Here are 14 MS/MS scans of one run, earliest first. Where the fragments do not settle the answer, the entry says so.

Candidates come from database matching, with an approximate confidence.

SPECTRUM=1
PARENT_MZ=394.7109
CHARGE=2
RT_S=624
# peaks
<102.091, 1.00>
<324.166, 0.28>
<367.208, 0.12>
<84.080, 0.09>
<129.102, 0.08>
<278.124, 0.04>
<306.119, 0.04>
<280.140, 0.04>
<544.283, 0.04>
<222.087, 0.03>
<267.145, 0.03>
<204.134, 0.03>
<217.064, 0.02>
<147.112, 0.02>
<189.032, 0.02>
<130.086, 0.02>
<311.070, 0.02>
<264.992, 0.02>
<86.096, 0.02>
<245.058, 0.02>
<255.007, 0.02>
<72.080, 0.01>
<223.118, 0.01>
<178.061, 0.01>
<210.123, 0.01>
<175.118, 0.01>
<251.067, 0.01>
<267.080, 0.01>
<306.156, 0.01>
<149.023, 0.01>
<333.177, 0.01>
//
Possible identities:
* K(+27.99)AEVEGK, probability 0.30
* (+27.99)-KAEVEGK, probability 0.10
* another sequence or form, probability 0.60
These differ only in where the modification sits.
Fragment ions (top candidate): 72.080 V immonium; 84.080 K-NH3 immonium; 129.102 a1; 130.086 y1-NH3; 147.112 y1; 204.134 y2; 210.123 b2-H2O; 333.177 y3

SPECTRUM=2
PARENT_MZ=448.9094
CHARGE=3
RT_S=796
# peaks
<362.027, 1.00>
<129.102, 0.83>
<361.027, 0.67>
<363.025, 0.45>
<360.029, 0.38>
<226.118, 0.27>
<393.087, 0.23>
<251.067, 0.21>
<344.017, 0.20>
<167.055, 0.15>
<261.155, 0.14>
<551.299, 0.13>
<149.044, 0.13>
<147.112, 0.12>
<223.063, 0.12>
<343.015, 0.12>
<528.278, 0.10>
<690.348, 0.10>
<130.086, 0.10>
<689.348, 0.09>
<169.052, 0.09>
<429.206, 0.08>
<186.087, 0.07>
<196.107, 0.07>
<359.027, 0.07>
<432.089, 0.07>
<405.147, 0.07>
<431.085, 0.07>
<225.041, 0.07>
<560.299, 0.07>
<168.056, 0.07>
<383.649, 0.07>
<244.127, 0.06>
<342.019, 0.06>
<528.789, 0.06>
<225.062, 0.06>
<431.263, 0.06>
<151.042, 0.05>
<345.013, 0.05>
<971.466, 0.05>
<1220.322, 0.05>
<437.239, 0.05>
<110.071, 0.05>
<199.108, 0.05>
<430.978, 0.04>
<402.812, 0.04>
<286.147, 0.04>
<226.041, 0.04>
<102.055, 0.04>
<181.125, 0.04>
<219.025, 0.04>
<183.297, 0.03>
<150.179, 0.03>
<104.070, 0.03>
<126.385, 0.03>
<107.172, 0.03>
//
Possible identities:
* (+27.99)-SKGQVKEEGINK, probability 0.75
* S(+27.99)KGQVKEEGINK, probability 0.15
* another sequence or form, probability 0.10
These differ only in where the modification sits.
Source protein: Poly [ADP-ribose] polymerase 1 (PARP1, P09874)
Fragment ions (top candidate): 102.055 E immonium; 129.102 y1-H2O; 130.086 y1-NH3; 147.112 y1; 226.118 b2-H2O; 244.127 b2; 261.155 y2; 429.206 b4; 431.263 y4; 528.278 b5; 551.299 y10++; 560.299 y5; 689.348 y6; 971.466 b9

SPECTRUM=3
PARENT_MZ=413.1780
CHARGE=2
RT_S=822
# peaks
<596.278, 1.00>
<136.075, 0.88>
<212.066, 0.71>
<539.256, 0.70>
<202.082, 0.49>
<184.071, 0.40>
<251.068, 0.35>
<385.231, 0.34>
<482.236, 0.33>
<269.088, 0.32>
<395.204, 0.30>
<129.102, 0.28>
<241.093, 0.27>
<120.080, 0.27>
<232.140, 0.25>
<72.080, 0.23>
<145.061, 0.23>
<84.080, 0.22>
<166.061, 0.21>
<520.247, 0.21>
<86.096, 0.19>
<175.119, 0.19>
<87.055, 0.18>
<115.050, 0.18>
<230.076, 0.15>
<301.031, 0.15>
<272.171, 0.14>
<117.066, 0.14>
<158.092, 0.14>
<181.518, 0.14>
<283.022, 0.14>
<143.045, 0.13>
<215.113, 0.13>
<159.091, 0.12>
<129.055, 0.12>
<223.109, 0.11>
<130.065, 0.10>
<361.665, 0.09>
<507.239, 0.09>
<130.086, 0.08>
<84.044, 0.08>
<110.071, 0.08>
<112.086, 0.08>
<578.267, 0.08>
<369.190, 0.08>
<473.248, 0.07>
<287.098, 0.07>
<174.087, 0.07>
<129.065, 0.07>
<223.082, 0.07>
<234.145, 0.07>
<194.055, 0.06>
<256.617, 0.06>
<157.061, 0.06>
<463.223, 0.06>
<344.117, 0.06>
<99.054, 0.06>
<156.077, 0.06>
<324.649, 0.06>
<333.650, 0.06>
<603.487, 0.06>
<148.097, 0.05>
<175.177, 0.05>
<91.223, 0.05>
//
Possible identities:
* (+27.99)-GGSGGSYGR, probability 0.90
Modified residues: formylation on the N-terminus
Precursor error: +0.2 ppm
Intensity explained: 54%
Source protein: Keratin, type I cytoskeletal 9 (KRT9, P35527)
Fragment ions: 112.086 R-NH3 immonium; 115.050 a2; 117.066 internal GS-CO; 136.075 Y immonium; 143.045 b2; 145.061 internal GS; 158.092 y1-NH3; 175.119 y1; 202.082 a3; 212.066 b3-H2O; 215.113 y2-NH3; 230.076 b3; 232.140 y2; 269.088 b4-H2O; 287.098 b4; 344.117 b5; 361.665 y8-H2O++; 395.204 y3; 482.236 y4; 539.256 y5; 578.267 y6-H2O; 596.278 y6

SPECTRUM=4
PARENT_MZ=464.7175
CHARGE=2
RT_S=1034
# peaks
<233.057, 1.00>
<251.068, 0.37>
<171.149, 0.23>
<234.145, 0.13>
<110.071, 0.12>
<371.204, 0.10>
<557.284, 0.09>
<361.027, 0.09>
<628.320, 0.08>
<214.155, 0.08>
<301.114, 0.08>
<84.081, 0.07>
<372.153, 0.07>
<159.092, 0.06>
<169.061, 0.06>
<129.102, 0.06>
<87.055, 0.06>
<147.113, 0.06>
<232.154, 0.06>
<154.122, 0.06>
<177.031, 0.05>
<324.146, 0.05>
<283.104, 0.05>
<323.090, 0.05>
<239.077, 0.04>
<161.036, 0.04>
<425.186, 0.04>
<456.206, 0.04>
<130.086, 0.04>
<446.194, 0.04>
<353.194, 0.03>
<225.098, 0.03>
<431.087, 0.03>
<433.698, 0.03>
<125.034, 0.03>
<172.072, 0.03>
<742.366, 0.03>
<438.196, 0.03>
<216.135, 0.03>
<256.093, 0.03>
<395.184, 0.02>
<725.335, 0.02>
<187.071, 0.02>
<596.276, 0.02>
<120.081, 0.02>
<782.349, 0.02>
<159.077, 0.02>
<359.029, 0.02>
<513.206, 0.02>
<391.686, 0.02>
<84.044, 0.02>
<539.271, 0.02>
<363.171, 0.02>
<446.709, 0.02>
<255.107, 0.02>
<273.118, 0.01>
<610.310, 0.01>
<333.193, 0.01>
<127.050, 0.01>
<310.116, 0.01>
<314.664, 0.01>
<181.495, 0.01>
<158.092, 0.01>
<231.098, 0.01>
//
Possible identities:
* (+27.99)-TGNAWHSK, probability 0.85
* another sequence or form, probability 0.15
Modified residues: formylation on the N-terminus
Precursor error: +0.6 ppm
Intensity explained: 35%
Source protein: Poly [ADP-ribose] polymerase 1 (PARP1, P09874)
Fragment ions: 84.081 K-NH3 immonium; 87.055 N immonium; 110.071 H immonium; 129.102 y1-H2O; 130.086 y1-NH3; 147.113 y1; 159.077 a2; 159.092 W immonium; 169.061 b2-H2O; 187.071 b2; 216.135 y2-H2O; 234.145 y2; 273.118 a3; 283.104 b3-H2O; 301.114 b3; 314.664 y5++; 353.194 y3-H2O; 363.171 y6-NH3++; 371.204 y3; 372.153 b4; 391.686 y7-NH3++; 395.184 internal AWH; 456.206 p-NH3++; 539.271 y4-H2O; 557.284 y4; 610.310 y5-H2O; 628.320 y5; 725.335 y6-NH3; 742.366 y6

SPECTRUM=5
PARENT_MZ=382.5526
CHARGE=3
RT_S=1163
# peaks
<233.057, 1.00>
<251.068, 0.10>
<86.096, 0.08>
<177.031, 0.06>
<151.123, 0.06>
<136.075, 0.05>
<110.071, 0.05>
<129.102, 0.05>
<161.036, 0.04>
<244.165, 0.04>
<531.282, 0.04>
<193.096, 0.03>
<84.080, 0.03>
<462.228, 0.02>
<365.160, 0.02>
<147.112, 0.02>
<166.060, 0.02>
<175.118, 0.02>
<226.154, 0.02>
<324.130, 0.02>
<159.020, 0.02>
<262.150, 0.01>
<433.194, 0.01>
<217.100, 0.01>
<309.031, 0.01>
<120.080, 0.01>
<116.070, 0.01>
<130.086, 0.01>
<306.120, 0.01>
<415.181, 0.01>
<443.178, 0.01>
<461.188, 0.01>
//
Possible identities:
* (+27.99)-HASHISKLPK, probability 0.35
* another sequence or form, probability 0.65
Fragment ions: 84.080 K-NH3 immonium; 86.096 L/I immonium; 110.071 H immonium; 129.102 y1-H2O; 130.086 y1-NH3; 147.112 y1; 166.060 b1; 226.154 y2-H2O; 244.165 y2; 306.120 b3-H2O; 324.130 b3; 433.194 a4; 443.178 b4-H2O; 461.188 b4

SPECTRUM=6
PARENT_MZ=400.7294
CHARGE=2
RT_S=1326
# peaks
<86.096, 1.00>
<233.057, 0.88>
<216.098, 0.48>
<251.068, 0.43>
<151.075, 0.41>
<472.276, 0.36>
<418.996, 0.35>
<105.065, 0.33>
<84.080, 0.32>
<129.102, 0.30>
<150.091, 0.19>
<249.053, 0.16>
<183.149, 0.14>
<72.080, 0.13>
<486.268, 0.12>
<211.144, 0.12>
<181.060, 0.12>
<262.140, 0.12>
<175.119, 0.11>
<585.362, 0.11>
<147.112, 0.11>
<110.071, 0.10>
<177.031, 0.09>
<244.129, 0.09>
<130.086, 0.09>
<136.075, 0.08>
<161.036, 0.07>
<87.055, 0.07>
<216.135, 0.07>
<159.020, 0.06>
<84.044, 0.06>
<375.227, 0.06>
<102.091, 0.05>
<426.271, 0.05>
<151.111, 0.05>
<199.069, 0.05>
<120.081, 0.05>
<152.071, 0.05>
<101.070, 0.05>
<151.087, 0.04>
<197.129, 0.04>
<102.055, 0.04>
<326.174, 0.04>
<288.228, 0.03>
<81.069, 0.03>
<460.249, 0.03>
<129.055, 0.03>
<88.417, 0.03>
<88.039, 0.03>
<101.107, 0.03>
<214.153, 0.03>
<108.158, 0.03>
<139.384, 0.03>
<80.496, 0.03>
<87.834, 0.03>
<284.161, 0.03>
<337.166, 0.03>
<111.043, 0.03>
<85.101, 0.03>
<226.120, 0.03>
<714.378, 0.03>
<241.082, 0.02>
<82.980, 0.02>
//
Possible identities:
* SQIPLS(+27.99)K, probability 0.90
Modified residues: formylation on S6
Precursor error: +0.3 ppm
Intensity explained: 39%
Source protein: X-ray repair cross-complementing protein 5 (XRCC5, P13010)
Fragment ions: 84.044 Q-NH3 immonium; 84.080 K-NH3 immonium; 86.096 L/I immonium; 101.070 Q immonium; 101.107 K immonium; 129.102 y1-H2O; 130.086 y1-NH3; 147.112 y1; 199.069 b2-NH3; 216.098 b2; 244.129 y2-H2O; 262.140 y2; 375.227 y3; 472.276 y4; 585.362 y5

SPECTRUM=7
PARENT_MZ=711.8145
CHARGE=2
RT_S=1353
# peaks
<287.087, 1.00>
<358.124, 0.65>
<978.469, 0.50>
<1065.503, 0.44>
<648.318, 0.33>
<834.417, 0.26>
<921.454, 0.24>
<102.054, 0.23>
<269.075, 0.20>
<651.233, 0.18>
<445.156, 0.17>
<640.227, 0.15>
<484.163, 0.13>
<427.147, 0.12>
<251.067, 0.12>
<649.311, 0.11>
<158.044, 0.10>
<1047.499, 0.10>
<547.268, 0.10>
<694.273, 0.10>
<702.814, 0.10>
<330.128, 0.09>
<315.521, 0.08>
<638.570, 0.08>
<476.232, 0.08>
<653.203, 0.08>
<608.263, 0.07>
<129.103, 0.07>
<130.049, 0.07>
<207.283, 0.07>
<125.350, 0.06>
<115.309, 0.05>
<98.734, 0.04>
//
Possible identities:
* (+27.99)-EEASGSSVTAEEAK, probability 0.90
Modified residues: formylation on the N-terminus
Precursor error: -0.9 ppm
Intensity explained: 81%
Source protein: X-ray repair cross-complementing protein 5 (XRCC5, P13010)
Fragment ions: 102.054 E immonium; 129.103 y1-H2O; 130.049 a1; 158.044 b1; 269.075 b2-H2O; 287.087 b2; 330.128 a3; 358.124 b3; 427.147 b4-H2O; 445.156 b4; 476.232 y4; 484.163 b5-H2O; 547.268 y5; 648.318 y6; 702.814 p-H2O++; 834.417 y8; 921.454 y9; 978.469 y10; 1047.499 y11-H2O; 1065.503 y11

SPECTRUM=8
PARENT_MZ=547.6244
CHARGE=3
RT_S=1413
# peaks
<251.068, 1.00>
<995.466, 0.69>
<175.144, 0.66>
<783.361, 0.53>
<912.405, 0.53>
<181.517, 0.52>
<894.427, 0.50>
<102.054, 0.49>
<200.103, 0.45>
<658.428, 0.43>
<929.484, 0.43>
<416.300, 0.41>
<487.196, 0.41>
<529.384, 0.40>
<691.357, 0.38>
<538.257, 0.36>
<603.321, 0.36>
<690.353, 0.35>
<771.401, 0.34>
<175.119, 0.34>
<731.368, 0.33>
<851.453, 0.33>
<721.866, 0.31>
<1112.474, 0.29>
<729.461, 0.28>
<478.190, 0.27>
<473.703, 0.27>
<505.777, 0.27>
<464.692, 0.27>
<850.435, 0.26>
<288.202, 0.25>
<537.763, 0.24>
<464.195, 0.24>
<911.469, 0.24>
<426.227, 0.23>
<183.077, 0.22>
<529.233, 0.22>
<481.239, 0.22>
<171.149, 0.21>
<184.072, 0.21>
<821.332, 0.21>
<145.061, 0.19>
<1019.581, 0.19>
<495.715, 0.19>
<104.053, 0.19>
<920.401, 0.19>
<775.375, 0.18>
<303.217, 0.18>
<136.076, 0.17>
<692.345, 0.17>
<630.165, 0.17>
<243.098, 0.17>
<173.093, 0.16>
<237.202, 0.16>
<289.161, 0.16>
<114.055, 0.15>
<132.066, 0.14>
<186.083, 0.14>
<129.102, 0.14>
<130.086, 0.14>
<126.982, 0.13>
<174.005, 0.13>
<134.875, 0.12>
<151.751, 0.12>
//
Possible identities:
* VVDRD(-18.01)SEEAEIIRK, probability 0.40
* VVD(-18.01)RDSEEAEIIRK, probability 0.35
* VVDRDS(-18.01)EEAEIIRK, probability 0.05
* VVDRDSE(-18.01)EAEIIRK, probability 0.05
These differ only in where the modification sits.
Source protein: Poly [ADP-ribose] polymerase 1 (PARP1, P09874)
Fragment ions (top candidate): 102.054 E immonium; 129.102 y1-H2O; 130.086 y1-NH3; 171.149 a2; 303.217 y2; 416.300 y3; 529.384 y4; 658.428 y5; 721.866 y12++; 729.461 y6; 771.401 y13++; 783.361 b7; 912.405 b8; 1112.474 b10

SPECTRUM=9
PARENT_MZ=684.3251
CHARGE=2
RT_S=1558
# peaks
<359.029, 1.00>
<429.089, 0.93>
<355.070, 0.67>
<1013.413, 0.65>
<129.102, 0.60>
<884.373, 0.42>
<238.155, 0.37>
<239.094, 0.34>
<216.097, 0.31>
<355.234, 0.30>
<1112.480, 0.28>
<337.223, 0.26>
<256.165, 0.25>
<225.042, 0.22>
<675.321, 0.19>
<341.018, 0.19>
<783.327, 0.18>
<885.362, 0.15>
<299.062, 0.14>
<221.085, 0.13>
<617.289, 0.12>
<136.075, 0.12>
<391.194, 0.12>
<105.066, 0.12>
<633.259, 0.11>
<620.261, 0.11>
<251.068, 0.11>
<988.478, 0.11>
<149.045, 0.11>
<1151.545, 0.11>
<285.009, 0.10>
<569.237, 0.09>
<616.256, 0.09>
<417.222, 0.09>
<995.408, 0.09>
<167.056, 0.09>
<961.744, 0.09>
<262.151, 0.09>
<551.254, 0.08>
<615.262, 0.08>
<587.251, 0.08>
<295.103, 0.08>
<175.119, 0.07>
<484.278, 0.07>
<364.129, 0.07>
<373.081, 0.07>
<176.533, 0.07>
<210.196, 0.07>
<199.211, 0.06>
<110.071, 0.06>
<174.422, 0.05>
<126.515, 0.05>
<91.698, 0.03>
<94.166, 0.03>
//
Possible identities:
* (+27.99)-VKVETYNDESR, probability 0.85
* another sequence or form, probability 0.15
Modified residues: formylation on the N-terminus
Precursor error: -0.6 ppm
Intensity explained: 34%
Source protein: Replication protein A 70 kDa DNA-binding subunit (RPA1, P27694)
Fragment ions: 136.075 Y immonium; 175.119 y1; 238.155 b2-H2O; 256.165 b2; 262.151 y2; 337.223 b3-H2O; 355.234 b3; 391.194 y3; 484.278 b4; 620.261 y5; 675.321 p-H2O++; 783.327 y6; 884.373 y7; 995.408 y8-H2O; 1013.413 y8; 1112.480 y9

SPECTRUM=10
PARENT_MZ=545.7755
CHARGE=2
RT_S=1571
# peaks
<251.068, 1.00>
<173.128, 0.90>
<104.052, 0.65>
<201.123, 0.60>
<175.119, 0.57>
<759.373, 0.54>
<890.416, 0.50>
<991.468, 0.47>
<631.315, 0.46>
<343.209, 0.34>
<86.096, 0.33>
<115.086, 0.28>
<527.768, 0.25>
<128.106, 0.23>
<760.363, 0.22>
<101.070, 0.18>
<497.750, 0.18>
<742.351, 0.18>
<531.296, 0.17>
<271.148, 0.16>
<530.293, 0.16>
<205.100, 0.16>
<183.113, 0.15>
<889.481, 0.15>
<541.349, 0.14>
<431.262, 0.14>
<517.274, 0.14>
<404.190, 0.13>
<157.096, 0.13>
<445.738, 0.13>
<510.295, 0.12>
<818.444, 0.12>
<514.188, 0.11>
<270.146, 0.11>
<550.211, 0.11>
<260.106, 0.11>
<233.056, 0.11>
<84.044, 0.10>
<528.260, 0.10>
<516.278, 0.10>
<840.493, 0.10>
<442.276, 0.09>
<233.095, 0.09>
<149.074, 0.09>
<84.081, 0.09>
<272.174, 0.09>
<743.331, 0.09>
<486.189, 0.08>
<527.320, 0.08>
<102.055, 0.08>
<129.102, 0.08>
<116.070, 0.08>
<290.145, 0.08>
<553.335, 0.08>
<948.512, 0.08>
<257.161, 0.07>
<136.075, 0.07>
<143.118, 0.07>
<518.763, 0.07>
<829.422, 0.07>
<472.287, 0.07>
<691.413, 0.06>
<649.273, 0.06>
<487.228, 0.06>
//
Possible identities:
* AEPVEVVAPR with an aluminium ion in place of three protons (+23.958 Da) (unlocalised), probability 0.40
* another sequence or form, probability 0.60
Fragment ions: 84.044 E-H2O immonium; 102.055 E immonium; 175.119 y1; 270.146 a3; 272.174 y2; 343.209 y3; 442.276 y4; 445.738 y8++; 541.349 y5; 550.211 b5; 649.273 b6

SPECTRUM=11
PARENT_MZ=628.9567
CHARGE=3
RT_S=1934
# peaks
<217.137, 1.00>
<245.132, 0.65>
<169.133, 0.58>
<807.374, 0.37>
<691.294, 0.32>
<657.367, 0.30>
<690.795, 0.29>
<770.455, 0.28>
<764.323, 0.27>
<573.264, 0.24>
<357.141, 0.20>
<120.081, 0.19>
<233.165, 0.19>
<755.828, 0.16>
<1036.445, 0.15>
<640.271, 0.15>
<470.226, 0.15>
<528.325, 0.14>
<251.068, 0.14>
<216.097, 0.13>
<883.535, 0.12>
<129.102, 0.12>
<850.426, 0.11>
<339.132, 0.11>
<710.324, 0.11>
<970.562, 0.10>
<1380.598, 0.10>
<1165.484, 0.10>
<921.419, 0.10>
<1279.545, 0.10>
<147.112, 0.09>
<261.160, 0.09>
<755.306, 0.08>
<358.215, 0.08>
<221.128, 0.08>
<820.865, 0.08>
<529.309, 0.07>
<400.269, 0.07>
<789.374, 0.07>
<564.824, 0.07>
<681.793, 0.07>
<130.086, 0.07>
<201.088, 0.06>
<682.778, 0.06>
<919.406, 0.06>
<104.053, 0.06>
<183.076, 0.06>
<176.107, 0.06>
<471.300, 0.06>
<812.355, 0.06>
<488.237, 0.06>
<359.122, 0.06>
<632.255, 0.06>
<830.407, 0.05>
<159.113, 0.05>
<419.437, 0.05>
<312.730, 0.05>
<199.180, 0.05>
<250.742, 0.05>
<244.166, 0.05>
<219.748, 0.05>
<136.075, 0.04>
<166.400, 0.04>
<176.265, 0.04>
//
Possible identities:
* IMLFTNEDNPHGND(-18.01)SAK, probability 0.75
* IMLFTNEDNPHGNDS(-18.01)AK, probability 0.10
* another sequence or form, probability 0.15
These differ only in where the modification sits.
Source protein: X-ray repair cross-complementing protein 6 (XRCC6, P12956)
Fragment ions (top candidate): 104.053 M immonium; 120.081 F immonium; 129.102 y1-H2O; 130.086 y1-NH3; 147.112 y1; 216.097 internal TN; 217.137 a2; 233.165 internal LF-CO; 245.132 b2; 261.160 internal LF; 358.215 b3; 359.122 internal NED; 573.264 y6; 640.271 y12++; 681.793 y13-H2O++; 690.795 y13++; 691.294 y13++ isotope; 710.324 y7; 764.323 y14++; 789.374 y8-H2O; 807.374 y8; 812.355 y15-NH3++; 820.865 y15++; 921.419 y9; 1036.445 y10; 1165.484 y11; 1279.545 y12; 1380.598 y13

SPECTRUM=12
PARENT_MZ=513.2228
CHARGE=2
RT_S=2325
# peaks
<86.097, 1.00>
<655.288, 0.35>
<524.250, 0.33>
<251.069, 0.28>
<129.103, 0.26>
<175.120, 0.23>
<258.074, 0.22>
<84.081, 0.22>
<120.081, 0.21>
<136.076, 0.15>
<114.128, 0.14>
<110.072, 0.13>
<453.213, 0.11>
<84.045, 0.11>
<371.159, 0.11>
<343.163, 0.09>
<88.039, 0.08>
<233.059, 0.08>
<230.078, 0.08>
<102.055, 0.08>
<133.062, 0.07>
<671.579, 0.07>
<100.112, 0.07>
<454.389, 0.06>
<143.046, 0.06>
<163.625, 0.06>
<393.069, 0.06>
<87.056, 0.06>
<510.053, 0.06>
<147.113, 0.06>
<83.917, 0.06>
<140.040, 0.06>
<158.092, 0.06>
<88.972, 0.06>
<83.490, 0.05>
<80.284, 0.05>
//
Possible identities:
* (+27.99)-GGDLMAYDR, probability 0.85
* another sequence or form, probability 0.15
Modified residues: formylation on the N-terminus
Precursor error: +2.6 ppm
Intensity explained: 55%
Source protein: Heterogeneous nuclear ribonucleoprotein K (HNRNPK, P61978)
Fragment ions: 86.097 L/I immonium; 88.039 D immonium; 136.076 Y immonium; 143.046 b2; 158.092 y1-NH3; 175.120 y1; 230.078 a3; 258.074 b3; 343.163 a4; 371.159 b4; 453.213 y3; 524.250 y4; 655.288 y5

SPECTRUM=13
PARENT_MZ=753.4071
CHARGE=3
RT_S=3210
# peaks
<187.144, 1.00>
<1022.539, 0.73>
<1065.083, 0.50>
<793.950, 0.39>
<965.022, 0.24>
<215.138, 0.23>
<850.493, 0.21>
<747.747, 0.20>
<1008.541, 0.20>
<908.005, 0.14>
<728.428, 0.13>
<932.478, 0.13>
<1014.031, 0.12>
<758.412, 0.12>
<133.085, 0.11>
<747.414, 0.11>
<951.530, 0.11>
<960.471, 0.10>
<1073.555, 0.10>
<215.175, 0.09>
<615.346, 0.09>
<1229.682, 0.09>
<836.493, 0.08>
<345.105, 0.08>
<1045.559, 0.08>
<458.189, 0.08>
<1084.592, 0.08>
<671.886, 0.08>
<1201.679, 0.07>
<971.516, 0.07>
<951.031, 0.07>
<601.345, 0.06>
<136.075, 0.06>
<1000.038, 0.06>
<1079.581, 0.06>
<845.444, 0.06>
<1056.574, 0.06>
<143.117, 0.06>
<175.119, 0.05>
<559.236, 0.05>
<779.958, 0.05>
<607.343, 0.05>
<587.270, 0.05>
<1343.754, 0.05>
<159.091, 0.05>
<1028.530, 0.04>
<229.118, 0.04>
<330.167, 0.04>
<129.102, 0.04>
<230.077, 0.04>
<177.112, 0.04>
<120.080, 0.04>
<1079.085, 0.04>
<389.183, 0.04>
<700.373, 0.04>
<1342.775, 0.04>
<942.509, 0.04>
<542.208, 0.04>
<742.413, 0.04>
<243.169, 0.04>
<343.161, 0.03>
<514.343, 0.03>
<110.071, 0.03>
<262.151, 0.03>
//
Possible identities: no reliable match

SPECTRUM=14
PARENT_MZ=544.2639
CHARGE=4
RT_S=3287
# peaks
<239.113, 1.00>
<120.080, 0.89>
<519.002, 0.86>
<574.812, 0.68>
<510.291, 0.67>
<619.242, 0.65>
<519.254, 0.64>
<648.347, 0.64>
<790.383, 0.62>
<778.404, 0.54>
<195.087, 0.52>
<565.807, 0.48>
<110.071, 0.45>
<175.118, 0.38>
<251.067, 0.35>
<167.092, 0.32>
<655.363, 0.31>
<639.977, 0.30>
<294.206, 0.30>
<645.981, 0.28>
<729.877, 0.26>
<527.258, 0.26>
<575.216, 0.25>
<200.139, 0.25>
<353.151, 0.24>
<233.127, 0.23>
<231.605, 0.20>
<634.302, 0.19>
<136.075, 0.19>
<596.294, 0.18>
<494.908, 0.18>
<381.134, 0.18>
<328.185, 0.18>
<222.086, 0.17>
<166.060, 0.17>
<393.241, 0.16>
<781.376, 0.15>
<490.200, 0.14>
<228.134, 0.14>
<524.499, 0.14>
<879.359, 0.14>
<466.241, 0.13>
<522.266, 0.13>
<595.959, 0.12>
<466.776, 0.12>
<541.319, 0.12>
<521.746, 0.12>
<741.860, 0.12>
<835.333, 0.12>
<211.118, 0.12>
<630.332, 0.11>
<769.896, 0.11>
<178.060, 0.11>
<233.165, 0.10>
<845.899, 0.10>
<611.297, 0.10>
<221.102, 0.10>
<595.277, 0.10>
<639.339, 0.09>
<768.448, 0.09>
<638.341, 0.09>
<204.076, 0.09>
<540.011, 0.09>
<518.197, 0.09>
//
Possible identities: no confident match

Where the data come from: In terms of species, the sample is from Homo sapiens. Sample conditions: strain: J-Lat 10.6 (latently HIV-1-infected Jurkat); material: cell lysate; extract: RNA pull-down eluate. Enzyme: trypsin. Spectra from Orbitrap Fusion Lumos, fragmentation method HCD.